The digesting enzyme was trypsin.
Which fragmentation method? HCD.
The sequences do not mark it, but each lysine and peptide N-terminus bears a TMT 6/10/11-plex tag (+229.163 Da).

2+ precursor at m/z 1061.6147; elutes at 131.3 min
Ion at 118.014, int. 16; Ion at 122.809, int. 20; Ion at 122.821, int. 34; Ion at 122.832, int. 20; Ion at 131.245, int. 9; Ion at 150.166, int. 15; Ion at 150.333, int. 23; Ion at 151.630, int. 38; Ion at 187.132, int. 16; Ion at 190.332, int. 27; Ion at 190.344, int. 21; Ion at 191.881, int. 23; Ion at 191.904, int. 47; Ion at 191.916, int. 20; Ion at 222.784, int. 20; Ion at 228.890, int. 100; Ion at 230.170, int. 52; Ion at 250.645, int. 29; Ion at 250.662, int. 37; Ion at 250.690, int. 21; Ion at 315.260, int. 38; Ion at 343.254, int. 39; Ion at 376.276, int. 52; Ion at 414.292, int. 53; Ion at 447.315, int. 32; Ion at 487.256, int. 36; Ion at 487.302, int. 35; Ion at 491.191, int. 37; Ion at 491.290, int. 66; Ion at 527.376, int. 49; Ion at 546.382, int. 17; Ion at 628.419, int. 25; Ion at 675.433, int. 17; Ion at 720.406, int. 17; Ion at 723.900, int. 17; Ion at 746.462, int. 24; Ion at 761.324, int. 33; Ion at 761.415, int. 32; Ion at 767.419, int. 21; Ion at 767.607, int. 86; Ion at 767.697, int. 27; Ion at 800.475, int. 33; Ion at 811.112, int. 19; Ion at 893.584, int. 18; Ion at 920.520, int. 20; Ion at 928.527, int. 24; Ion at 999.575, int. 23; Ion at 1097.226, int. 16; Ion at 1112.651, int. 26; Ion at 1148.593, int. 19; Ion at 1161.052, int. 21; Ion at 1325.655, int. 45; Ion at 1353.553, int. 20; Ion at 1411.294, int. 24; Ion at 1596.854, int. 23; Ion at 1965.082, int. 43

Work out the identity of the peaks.
cleaved tag = 230.170, a1 = 315.260, b1 = 343.254, y1 = 376.276, b2 = 414.292, y2 = 447.315, b3 = 527.376, y3 = 546.382, b4 = 628.419, y4 = 675.433, y5 = 746.462, b6 = 800.475, b7 = 928.527, b8 = 999.575, b9 = 1112.651

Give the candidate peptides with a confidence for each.
LAITGDQALTYAEVAK - high

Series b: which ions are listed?
b1, b2, b3, b4, b6, b7, b8 and b9.

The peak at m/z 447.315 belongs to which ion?
m/z 447.315 is assigned as y2, that is, the last 2 residues (AK), charge 1+.

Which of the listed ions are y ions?
y1, y2, y3, y4 and y5.